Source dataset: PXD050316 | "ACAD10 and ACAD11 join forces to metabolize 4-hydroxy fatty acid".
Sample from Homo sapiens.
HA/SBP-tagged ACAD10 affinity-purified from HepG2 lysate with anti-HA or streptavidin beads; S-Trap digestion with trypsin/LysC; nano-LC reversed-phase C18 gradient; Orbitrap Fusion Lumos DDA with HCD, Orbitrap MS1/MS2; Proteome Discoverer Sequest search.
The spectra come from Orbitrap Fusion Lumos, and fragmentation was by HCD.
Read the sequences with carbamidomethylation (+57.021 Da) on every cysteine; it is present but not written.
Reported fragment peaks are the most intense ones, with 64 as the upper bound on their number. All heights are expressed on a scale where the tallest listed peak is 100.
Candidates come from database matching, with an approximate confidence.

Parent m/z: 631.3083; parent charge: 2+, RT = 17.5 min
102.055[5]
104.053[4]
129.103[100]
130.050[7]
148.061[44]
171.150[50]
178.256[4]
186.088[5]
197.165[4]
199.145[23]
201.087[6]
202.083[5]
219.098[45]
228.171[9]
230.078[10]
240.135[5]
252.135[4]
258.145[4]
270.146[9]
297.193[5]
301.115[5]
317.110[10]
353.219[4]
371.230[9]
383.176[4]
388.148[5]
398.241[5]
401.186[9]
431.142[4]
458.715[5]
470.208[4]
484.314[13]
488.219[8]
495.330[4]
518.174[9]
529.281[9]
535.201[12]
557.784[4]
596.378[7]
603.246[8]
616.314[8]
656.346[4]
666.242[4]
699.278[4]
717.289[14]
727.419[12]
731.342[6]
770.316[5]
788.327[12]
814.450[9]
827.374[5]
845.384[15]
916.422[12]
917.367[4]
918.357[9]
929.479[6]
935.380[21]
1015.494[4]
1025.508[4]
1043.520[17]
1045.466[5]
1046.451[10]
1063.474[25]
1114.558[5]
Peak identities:
- 148.061: y1 +E
- 219.098: y2 +A
- 535.201: y5 +SN(deam)N
- 666.242: y6 +M
- 935.380: y9 +PAT
- 1063.474: y10 +K
- 199.145: b2 +VV
- 495.330: b5 +KPA
- 596.378: b6 +T
- 727.419: b7 +M
- 814.450: b8 +S
- 929.479: b9 +N(deam)
- 1043.520: b10 +N
- 1114.558: b11 +A
- 557.784: b11²⁺
- 130.050: y1-H2O
- 201.087: y2-H2O
- 431.142: y4-NH3
- 518.174: y5-NH3
- 917.367: y9-H2O
- 918.357: y9-NH3
- 1045.466: y10-H2O
- 1046.451: y10-NH3
- 1025.508: b10-H2O
- 171.150: a2
- 186.088: NA internal
- 202.083: N(deam)N-CO internal
- 228.171: VK internal
- 230.078: N(deam)N internal
- 252.135: PAT-H2O internal
- 270.146: PAT internal
- 297.193: KPA internal
- 301.115: N(deam)NA internal
- 317.110: SN(deam)N internal
- 388.148: SN(deam)NA internal
- 398.241: KPAT internal
- 401.186: PATM internal
- 488.219: PATMS internal
- 603.246: PATMSN(deam) internal
- 102.055: Imm-E
- 104.053: Imm-M
Peptide call: VVKPATMSN(deam)NAE
ID confidence: 0.60
Runners-up: VVKPATMSNN(deam)AE 0.35
From protein: Glutamyl endopeptidase (sspA, P0C1U8)
Position in protein: 179-190
Organism: Staphylococcus aureus
Observed mass: 1260.602 Da